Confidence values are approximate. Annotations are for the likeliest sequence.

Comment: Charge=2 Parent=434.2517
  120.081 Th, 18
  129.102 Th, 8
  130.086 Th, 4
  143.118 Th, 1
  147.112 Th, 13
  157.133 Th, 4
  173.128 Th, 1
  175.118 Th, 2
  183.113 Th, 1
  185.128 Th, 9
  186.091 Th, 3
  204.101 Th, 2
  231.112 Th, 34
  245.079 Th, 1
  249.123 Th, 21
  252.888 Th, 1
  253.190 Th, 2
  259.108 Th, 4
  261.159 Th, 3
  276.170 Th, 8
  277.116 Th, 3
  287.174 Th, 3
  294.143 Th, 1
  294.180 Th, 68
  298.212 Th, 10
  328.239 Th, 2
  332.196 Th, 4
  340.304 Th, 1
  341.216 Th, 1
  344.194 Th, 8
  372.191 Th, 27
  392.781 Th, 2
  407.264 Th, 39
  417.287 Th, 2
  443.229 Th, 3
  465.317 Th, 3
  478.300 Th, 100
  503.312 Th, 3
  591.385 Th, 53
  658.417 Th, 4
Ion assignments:
| m/z | ion |
|---|---|
| 120.08 | immonium F |
| 129.10 | y1-H2O |
| 130.09 | y1-NH3 |
| 147.11 | y1 |
| 157.13 | internal LA-CO |
| 185.13 | internal LA |
| 249.12 | a2 |
| 259.11 | b2-H2O |
| 261.16 | internal FL |
| 276.17 | y2-H2O |
| 277.12 | b2 |
| 294.18 | y2 |
| 298.21 | internal LAL |
| 332.20 | internal FLA |
| 372.19 | b3-H2O |
| 407.26 | y3 |
| 443.23 | b4-H2O |
| 478.30 | y4 |
| 591.39 | y5 |
Shortlist:
  EFLALFK [secure, 99%]
Mods: none | Calculated monoisotopic mass: 866.4902 Da | Precursor mass error: -1.5 ppm | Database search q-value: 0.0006 | Source protein: Uncharacterized protein (PPAR00522_LOCUS15330, A0A7S0YPK2) | Position in protein: 117-123 | Neutral mass: 866.489 Da | Order not shown by the fragments: E1-F2

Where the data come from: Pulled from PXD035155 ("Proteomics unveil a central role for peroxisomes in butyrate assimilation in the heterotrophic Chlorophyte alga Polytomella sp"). In terms of species, the sample is from Polytomella sp. SAG 198.80. Conditions of this sample: strain: SAG 198.80; material: cells; medium: HBP medium with butyrate (1 gC/L); time: exponential growth phase. Cleavage enzyme: trypsin. Analysis was carried out on Q Exactive HF.